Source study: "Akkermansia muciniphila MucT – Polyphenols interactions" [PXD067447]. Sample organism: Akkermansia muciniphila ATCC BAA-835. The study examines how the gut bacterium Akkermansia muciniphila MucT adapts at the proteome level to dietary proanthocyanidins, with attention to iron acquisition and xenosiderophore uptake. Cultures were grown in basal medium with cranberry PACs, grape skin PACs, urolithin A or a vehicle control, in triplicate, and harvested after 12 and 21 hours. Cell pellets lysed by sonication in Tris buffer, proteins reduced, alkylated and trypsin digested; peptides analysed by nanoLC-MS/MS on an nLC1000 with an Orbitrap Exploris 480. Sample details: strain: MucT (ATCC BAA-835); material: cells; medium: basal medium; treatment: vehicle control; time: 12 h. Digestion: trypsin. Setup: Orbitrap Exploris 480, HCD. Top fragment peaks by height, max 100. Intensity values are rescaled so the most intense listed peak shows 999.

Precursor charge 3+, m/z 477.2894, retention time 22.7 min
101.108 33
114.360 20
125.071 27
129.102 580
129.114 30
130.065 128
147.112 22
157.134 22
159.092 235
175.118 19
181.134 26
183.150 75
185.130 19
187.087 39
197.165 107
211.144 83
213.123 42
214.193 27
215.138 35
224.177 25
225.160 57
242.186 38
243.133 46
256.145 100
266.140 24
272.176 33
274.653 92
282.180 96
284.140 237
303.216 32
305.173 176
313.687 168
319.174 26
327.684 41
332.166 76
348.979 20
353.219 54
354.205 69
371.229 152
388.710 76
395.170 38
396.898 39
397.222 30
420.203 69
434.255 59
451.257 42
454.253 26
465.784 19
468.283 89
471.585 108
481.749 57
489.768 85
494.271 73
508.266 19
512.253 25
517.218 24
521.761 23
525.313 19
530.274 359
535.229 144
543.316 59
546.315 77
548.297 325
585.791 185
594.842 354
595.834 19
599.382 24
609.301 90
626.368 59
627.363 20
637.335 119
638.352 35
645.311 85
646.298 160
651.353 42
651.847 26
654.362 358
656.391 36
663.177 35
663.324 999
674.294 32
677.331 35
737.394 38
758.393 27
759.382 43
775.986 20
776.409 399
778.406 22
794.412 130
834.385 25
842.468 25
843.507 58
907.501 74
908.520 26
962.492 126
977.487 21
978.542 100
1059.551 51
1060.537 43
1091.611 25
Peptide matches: {"KIPLALGKDVYGR": "99%"}
PTMs: none; Matched intensity: 20%; Bond coverage: 9 of 12; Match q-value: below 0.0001; From protein: Cell divisionFtsK/SpoIIIE (Amuc_2076, B2UPB4); Location: 431-443; Stretches of unproven order: K1-I2, V10-G12
Fragment ions:
101.11 → a1
129.11 → R immonium
175.12 → y1
214.19 → a2
224.18 → b2-H2O
225.16 → b2-NH3
242.19 → b2
388.71 → y7-H2O²⁺
396.90 → y11³⁺
454.25 → y8²⁺
489.77 → y9²⁺
494.27 → y4
546.32 → y10²⁺
594.84 → y11²⁺
609.30 → y5
737.39 → y6
776.41 → y7-H2O
794.41 → y7
907.50 → y8
978.54 → y9
1091.61 → y10
Further peaks fit a co-eluting peptide: KLEPWIDNMRK, 3+, precursor 477.26. Ions: y1 147.11, y2 303.22, b3 371.23, y3 434.26, b4 468.28, y4 548.30, b5 654.36, y5 663.32, y7 962.49